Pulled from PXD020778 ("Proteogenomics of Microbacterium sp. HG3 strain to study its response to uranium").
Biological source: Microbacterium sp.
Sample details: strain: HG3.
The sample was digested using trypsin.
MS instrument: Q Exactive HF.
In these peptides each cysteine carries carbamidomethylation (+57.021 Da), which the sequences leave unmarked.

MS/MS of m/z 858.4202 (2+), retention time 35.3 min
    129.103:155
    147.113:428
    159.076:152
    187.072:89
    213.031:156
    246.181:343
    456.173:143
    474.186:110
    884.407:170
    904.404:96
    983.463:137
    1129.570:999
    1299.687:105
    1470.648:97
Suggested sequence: DAETGLPKEDEDGIVK (prob. 0.90)
Calculated monoisotopic mass: 1714.8261 Da; Precursor mass error: -0.2 ppm; Explained intensity: 82%; Residues whose order the peaks leave open: D1-A2, E3-T4, P7-I14
Explained peaks: {"y10": 1129.570, "y1": 147.113, "y2": 246.181, "y1-H2O": 129.103, "a2": 159.076, "b5-H2O": 456.173, "b5": 474.186, "y12": 1299.687, "b14": 1470.648, "b2": 187.072}